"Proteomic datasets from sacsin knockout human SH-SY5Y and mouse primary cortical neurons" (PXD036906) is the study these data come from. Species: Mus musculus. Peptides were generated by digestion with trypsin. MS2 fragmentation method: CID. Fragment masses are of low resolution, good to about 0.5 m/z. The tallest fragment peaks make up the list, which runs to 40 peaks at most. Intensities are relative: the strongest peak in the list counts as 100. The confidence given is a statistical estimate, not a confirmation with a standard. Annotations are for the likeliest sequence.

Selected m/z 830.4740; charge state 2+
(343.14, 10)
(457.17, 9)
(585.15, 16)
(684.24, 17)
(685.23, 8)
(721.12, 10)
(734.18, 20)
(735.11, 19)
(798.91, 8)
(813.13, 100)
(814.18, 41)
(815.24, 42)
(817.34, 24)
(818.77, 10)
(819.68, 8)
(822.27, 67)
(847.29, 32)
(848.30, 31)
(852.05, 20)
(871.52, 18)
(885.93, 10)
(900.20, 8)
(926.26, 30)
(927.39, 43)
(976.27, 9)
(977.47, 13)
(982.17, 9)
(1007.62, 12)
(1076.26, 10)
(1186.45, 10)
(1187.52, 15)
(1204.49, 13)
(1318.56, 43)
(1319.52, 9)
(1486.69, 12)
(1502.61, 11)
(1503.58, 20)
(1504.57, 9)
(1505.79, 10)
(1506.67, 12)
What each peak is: 734.18 y5, 847.29 y6 +L, 976.27 y7 +E, 343.14 b1 +(tmt)-L, 457.17 b2 +N, 585.15 b3 +Q, 684.24 b4 +V, 813.13 b5 +E, 926.26 b6 +L, 1186.45 b8 +PY, 822.27 p-NH3^2, 685.23 b4+i, 814.18 b5+i
Shortlist:
* (tmt)-LNQVELPYWLR [99%]
Chemical formula: C76[13C]4H123N18[15N]O19; Calculated mass: 1658.9347 Da